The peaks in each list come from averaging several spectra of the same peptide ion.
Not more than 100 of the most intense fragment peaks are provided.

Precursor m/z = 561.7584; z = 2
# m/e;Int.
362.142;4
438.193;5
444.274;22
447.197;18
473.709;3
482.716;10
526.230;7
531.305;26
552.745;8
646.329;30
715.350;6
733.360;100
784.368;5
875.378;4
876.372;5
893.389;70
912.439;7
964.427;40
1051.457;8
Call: ASAC[+57.0215]SDSPSLK [99%]
Modified residues: carbamidomethylation on C4; Molecular formula: C44H75N13O19S; Backbone bonds with an ion: 7 of 10
Matched peaks: 444.274 (y4), 531.305 (y5), 646.329 (y6), 733.360 (y7), 893.389 (y8), 447.197 (y8++), 964.427 (y9), 482.716 (y9++), 1051.457 (y10), 526.230 (y10++), 715.350 (y7-H2O), 875.378 (y8-H2O), 438.193 (y8-H2O++), 473.709 (y9-H2O++), 552.745 (parent-H2O++)

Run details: The sample derives from Zea mays. Ion dissociation was performed by CID.